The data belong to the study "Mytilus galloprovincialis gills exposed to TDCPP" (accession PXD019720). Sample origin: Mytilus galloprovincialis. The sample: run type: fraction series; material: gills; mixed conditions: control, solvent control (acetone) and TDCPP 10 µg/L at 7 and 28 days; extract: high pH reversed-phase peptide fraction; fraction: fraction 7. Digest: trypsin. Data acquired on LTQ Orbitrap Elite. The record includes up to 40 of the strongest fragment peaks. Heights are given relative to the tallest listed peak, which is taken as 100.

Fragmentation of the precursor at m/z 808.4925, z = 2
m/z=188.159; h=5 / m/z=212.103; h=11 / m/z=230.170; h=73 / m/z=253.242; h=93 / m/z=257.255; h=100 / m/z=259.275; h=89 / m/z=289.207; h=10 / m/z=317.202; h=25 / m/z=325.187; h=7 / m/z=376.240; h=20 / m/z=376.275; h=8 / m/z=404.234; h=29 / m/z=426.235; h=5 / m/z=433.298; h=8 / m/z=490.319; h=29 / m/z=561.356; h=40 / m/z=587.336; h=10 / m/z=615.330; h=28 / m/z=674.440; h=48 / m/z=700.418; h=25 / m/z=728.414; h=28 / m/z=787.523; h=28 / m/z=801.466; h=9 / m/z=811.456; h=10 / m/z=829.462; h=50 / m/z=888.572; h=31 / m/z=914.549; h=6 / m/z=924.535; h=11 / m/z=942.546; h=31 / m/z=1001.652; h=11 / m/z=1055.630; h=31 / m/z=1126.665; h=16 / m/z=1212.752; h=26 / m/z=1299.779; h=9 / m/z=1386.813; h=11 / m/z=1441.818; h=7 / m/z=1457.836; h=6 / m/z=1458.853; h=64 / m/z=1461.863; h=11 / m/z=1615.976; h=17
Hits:
  [TMT6plex]-SSPNLTILAGGK[TMT6plex] [0.99]
PTMs: a TMT 6/10/11-plex tag on the N-terminus and a TMT 6/10/11-plex tag on K12; Theoretical neutral mass: 1614.9711 Da; Precursor error: -0.4 ppm; Bonds covered: 10 of 11; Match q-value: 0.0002; Protein: Multifunctional fusion protein (MGAL_10B087432, A0A8B6HF71); Residues: 416-427
Marked peaks:
int. PN	212.103
cleaved tag	230.170
a1	289.207
b1	317.202
int. PNL	325.187
a2	376.240
y1	376.275
b2	404.234
int. PNLT	426.235
y2	433.298
y3	490.319
y4	561.356
a4	587.336
b4	615.330
y5	674.440
a5	700.418
b5	728.414
y6	787.523
a6	801.466
b6-H2O	811.456
b6	829.462
y7	888.572
a7	914.549
b7-H2O	924.535
b7	942.546
y8	1001.652
b8	1055.630
b9	1126.665
y10	1212.752
y11	1299.779
p	1615.976